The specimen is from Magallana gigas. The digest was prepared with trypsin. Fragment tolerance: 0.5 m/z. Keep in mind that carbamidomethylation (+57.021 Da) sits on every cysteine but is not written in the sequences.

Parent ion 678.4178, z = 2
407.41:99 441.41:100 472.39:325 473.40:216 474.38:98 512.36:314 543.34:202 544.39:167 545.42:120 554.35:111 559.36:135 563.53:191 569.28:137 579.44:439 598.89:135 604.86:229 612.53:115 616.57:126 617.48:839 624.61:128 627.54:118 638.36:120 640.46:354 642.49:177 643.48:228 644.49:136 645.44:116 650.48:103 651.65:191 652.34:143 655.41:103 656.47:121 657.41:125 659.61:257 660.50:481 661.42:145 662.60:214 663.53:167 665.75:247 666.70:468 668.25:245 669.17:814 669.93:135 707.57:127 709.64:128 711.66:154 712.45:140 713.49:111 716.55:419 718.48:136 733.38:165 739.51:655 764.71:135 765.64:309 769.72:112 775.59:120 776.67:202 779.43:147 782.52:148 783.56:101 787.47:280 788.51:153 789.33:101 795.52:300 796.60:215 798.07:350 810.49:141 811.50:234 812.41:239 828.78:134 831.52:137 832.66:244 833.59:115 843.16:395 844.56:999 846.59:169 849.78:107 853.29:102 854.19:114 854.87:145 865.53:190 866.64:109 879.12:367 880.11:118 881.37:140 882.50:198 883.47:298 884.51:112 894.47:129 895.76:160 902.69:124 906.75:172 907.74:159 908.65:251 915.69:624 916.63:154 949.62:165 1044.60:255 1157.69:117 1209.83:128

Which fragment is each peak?
844.56	y(8)
617.48	y(5)
669.17	precursor-H2O 2+
739.51	b(8)
915.69	y(9)
579.44	y(11) 2+
716.55	y(6)
640.46	b(7)
512.36	b(5)
1044.60	y(10)
949.62	b(10)
916.63	y(9) M+1
1209.83	b(12)
1157.69	y(11)
441.41	b(4)
407.41	y(3)

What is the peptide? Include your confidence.
VVIEAGAVPIFIK [confident, 99%]

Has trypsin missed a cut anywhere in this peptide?
There are none.

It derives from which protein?
Importin subunit alpha (A0A8W8J699), residues 164 to 176 (other genes whose proteins hold it: 1).

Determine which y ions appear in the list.
y3, y5, y6, y8, y9, y10 and y11.

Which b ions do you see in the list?
b4, b5, b7, b8, b10 and b12.